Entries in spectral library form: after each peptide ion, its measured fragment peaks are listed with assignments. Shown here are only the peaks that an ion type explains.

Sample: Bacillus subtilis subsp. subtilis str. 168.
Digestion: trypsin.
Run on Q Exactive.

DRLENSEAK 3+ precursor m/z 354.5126
102.055, 42 = imm(E);
112.087, 7 = imm(R-NH3);
129.102, 61 = y1-H2O;
130.086, 32 = y1-NH3;
147.113, 45 = y1;
189.088, 6 = internal SE-CO;
200.140, 6 = y2-H2O;
201.124, 6 = y2-NH3;
202.082, 6 = internal NS;
215.140, 5 = internal LE-CO;
217.083, 9 = internal SE;
218.150, 68 = y2;
242.198, 4 = internal RL-CO;
243.134, 2 = internal LE;
255.109, 100 = b2-NH3;
270.192, 4 = internal RL;
272.135, 95 = b2;
329.184, 30 = y3-H2O;
347.192, 4 = y3;
357.227, 22 = a3;
368.193, 2 = b3-NH3;
385.220, 42 = b3;
399.235, 2 = internal RLE;
434.226, 23 = y4;
486.269, 15 = a4;
514.264, 38 = b4;
531.243, 10 = y5-NH3;
548.265, 6 = y5;
611.281, 4 = b5-NH3;
628.306, 8 = b5;
698.319, 3 = b6-NH3
Match confidence: 0.99

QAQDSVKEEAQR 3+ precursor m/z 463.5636
101.071, 31 = a1;
102.055, 9 = imm(E);
172.108, 14 = a2;
175.119, 33 = y1;
182.092, 13 = b2-H2O;
183.077, 34 = b2-NH3;
200.103, 22 = b2;
228.171, 5 = internal VK;
244.094, 7 = internal QD;
286.148, 5 = y2-NH3;
303.177, 6 = y2;
310.150, 9 = b3-H2O;
311.136, 18 = b3-NH3;
315.128, 8 = internal AQD;
372.190, 11 = y6-NH3^2;
374.215, 38 = y3;
425.177, 20 = b4-H2O;
430.234, 4 = y7^2;
503.257, 51 = y4;
512.206, 24 = b5-H2O;
586.287, 7 = y10-H2O^2;
595.298, 3 = y10^2;
611.280, 4 = b6-H2O;
614.291, 12 = y5-H2O;
632.300, 97 = y5;
760.395, 100 = y6;
859.471, 4 = y7;
946.492, 23 = y8;
1061.525, 30 = y9;
1172.556, 42 = y10-NH3
Match confidence: 0.99

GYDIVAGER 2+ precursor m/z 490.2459
102.056, 8 = imm(E);
136.076, 92 = imm(Y);
158.092, 16 = y1-NH3;
175.119, 57 = y1;
193.097, 100 = a2;
221.092, 30 = b2;
336.119, 36 = b3;
361.182, 8 = y3;
432.220, 36 = y4;
531.289, 51 = y5;
644.370, 22 = y6;
759.397, 36 = y7
Match confidence: 0.99

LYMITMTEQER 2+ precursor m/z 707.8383
104.053, 32 = imm(M);
136.076, 100 = imm(Y);
175.119, 32 = y1;
249.160, 80 = a2;
277.155, 99 = b2;
662.310, 22 = y5;
894.396, 67 = y7;
1007.481, 41 = y8;
1138.522, 32 = y9
Match confidence: 0.99

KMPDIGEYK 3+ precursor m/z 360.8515
102.056, 10 = imm(E);
104.053, 5 = imm(M);
129.102, 100 = y1-H2O;
130.087, 35 = y1-NH3;
136.076, 24 = imm(Y);
147.113, 68 = y1;
243.117, 4 = b2-NH3;
292.166, 3 = y2-H2O;
310.177, 35 = y2;
326.172, 3 = internal PDI;
344.127, 6 = internal MPD;
421.208, 4 = y3-H2O;
472.223, 23 = b4;
496.242, 28 = y4
Match confidence: 0.99

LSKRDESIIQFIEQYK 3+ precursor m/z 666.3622
101.071, 7 = imm(Q);
102.055, 9 = imm(E);
120.081, 22 = imm(F);
129.102, 100 = y1-H2O;
130.087, 13 = y1-NH3;
136.076, 27 = imm(Y);
147.113, 26 = y1;
173.128, 12 = a2;
183.113, 10 = b2-H2O;
201.123, 18 = b2;
329.219, 7 = b3;
438.235, 11 = y3;
456.247, 7 = b8-H2O^2;
567.280, 7 = y4;
680.361, 7 = y5;
827.430, 10 = y6;
901.509, 19 = a8;
929.499, 8 = b8;
955.498, 7 = y7
Match confidence: 0.99